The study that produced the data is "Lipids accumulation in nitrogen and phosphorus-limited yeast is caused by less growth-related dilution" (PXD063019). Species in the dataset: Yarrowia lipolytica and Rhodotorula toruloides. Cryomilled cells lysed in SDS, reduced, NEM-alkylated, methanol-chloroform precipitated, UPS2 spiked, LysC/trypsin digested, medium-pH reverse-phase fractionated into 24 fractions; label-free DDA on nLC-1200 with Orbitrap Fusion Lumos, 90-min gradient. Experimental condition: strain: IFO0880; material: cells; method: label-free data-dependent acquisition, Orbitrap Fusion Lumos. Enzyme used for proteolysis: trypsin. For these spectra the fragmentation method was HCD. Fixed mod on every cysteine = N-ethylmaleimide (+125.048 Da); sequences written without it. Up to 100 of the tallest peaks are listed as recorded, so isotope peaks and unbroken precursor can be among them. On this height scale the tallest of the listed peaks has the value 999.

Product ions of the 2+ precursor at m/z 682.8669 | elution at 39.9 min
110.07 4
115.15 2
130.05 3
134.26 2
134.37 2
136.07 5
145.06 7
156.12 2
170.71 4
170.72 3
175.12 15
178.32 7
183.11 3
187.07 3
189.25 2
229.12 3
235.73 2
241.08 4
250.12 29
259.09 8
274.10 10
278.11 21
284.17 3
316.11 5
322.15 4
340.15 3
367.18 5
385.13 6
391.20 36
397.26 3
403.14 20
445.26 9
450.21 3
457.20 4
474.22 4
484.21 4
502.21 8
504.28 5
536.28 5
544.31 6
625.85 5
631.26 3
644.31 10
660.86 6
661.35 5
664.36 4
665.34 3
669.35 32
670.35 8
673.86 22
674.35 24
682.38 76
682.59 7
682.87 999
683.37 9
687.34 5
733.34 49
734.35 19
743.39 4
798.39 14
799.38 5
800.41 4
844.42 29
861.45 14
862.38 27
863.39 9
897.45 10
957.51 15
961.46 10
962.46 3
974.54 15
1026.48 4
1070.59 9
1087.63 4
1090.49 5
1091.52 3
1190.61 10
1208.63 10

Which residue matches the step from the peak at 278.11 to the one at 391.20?
The interval measures 113.09 and matches leucine or isoleucine (L/I), residue mass 113.08.

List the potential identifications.
NYLITVSENRR (very high, 99%)

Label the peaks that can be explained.
136.07 immonium Y
175.12 y1
250.12 a2
278.11 b2
391.20 b3
445.26 y3
504.28 b4
544.31 y9++
625.85 y10++
644.31 y5-NH3
661.35 y5
673.86 precursor-H2O++
674.35 precursor-NH3++
682.87 precursor++
683.37 precursor++ M+1
743.39 y6-NH3
844.42 y7-NH3
861.45 y7
957.51 y8-NH3
974.54 y8
1070.59 y9-NH3
1087.63 y9
1190.61 b10
Probably co-isolated: SGEEVEPWQM[+15.9949]R (2+, m/z 682.30): b2 145.06, b3 274.10, y2 322.15, b4 403.14, b5 502.21, b6 631.26, y5 733.34, y6 862.38, y7 961.46, y8 1090.49